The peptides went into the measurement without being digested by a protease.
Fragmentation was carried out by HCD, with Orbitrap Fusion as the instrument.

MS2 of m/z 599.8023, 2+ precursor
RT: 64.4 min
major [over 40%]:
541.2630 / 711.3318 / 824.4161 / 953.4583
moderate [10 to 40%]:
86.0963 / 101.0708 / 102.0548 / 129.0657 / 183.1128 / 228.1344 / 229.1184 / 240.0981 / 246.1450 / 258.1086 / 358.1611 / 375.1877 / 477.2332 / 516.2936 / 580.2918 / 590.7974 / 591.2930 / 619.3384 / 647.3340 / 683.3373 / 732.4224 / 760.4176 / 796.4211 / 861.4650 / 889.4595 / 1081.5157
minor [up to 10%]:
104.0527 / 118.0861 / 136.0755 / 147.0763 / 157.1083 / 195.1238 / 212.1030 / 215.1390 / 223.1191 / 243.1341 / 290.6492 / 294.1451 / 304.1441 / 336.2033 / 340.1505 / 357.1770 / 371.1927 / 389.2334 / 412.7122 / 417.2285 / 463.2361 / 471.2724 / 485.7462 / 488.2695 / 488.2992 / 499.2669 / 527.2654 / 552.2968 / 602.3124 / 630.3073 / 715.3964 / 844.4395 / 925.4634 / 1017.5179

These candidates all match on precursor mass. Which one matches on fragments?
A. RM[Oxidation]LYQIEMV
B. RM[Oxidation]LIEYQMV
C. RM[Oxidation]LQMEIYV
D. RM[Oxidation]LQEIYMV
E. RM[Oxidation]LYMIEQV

Answer: E

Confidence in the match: 0.99
Peaks accounted for:
- b6, 824.4161
- b5, 711.3318
- b7, 953.4583
- b8^2, 541.2630
- y2-H2O, 228.1344
- b7^2, 477.2332
- b7-CH4SO, 889.4595
- y2, 246.1450
- y2-NH3, 229.1184
- b5-CH4SO, 647.3340
- b4, 580.2918
- int(EQ-H2O), 240.0981
- L/I immonium, 86.0963
- b6-CH4SO, 760.4176
- a6, 796.4211
- parent-NH3^2, 591.2930
- int(EQ), 258.1086
- parent-H2O^2, 590.7974
- E immonium, 102.0548
- y3, 375.1877
- b8, 1081.5157
- Q immonium, 101.0708
- a5, 683.3373
- y3-NH3, 358.1611
- b4-CH4SO, 516.2936
- y1, 118.0861
- b3, 417.2285
- y3-H2O, 357.1770
- b6^2, 412.7122
- int(IE), 243.1341
- Y immonium, 136.0755
- M immonium, 104.0527
- a7, 925.4634
- int(IEQ), 371.1927
- b8-CH4SO, 1017.5179
- a4, 552.2968
- y4, 488.2695
- int(IE-CO), 215.1390
- b2, 304.1441
- a3, 389.2334
- b4^2, 290.6492